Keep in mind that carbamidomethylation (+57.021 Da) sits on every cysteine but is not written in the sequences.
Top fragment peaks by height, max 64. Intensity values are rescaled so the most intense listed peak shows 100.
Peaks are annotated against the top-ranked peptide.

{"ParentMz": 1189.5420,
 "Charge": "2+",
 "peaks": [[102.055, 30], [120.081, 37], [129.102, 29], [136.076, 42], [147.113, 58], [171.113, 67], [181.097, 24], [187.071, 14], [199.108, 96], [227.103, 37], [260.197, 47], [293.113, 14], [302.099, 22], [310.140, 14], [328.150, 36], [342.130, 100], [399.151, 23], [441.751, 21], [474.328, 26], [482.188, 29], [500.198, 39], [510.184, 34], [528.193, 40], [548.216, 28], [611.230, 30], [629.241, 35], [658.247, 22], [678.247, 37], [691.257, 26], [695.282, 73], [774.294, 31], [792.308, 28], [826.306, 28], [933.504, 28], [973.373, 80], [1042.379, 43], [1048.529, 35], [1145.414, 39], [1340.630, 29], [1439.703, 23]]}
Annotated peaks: immonium E at 102.055, immonium F at 120.081, y1-H2O at 129.102, immonium Y at 136.076, y1 at 147.113, a2 at 171.113, b2-H2O at 181.097, int. GE at 187.071, b2 at 199.108, int. PE at 227.103, y2 at 260.197, int. EY at 293.113, int. EDG at 302.099, b3-H2O at 310.140, b3 at 328.150, int. PED at 342.130, int. PEDG at 399.151, y4 at 474.328, b5-H2O at 482.188, b5 at 500.198, int. PEDGE at 528.193, b6-H2O at 611.230, b6 at 629.241, int. PEDGEY at 691.257, b7-H2O at 774.294, b7 at 792.308, y9 at 933.504, y10 at 1048.529, y12 at 1340.630, y13 at 1439.703
Shortlist:
1) TPEDGEYFVEYDGGN(-17.03)TFTILK - likely

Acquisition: The sample under study is from Rattus norvegicus. The study defines the protein composition of scent marks deposited by female rats and compares it with voided urine and clitoral gland extracts to identify the tissue origin of scent proteins. Samples come from Brown Norway and Wistar Han laboratory females and from wild-caught females, and were analysed by label-free quantitative proteomics. Sample conditions: method: nanoLC-MS/MS, data-dependent acquisition, label-free. The peptides come from proteins digested with trypsin.